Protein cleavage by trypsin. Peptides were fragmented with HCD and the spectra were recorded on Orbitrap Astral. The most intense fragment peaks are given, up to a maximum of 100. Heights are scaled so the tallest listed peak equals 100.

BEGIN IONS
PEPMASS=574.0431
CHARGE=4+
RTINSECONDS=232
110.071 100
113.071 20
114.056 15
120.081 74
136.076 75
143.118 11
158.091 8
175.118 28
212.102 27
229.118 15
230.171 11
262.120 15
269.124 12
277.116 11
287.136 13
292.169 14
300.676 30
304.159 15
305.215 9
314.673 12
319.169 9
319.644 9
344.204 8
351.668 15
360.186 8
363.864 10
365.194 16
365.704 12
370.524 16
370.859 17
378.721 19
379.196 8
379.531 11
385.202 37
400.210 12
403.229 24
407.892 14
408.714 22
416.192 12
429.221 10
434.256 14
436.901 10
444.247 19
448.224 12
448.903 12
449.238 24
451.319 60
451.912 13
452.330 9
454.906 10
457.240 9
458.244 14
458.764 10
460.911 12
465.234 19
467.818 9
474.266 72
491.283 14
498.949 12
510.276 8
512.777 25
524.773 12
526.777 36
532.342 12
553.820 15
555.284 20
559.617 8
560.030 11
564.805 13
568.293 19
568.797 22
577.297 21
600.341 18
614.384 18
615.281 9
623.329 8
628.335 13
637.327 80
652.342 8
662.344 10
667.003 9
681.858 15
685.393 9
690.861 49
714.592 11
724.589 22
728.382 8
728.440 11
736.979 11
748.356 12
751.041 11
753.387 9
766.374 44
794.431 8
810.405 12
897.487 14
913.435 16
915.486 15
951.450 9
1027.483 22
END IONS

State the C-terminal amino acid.
That is arginine (R).

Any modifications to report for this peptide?
Yes, this peptide carries a TMTpro tag on the N-terminus.

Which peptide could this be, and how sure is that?
(+304.21)-EGHTSVHTLNFEYAVER [confident, 99%]

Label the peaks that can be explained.
110.071,Imm-H
120.081,Imm-F
136.076,Imm-Y
158.091,y1-17
175.118,y1
229.118,int. VE
262.120,int. NF
277.116,int. FE
287.136,y2-17
304.159,y2
305.215,intact tag
314.673,b3^2+
319.169,y5^2+
365.194,b4^2+
385.202,b8^3+
403.229,y3
408.714,b5^2+
434.256,b1
448.224,y7-18^2+
449.238,b6-18^2+
457.240,y4-17
458.244,b6^2+
460.911,b10^3+
474.266,y4
491.283,b2
526.777,b7^2+
568.293,b8-18^2+
568.797,b8-18^2+ 13C
577.297,b8^2+
600.341,a3
628.335,b3
637.327,y5
681.858,b10-18^2+
690.861,b10^2+
748.356,y6-18
766.374,y6
897.487,b6-18
913.435,y7
915.486,b6
1027.483,y8

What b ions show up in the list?
b1, b2, b3, b4, b5, b6, b7, b8 and b10.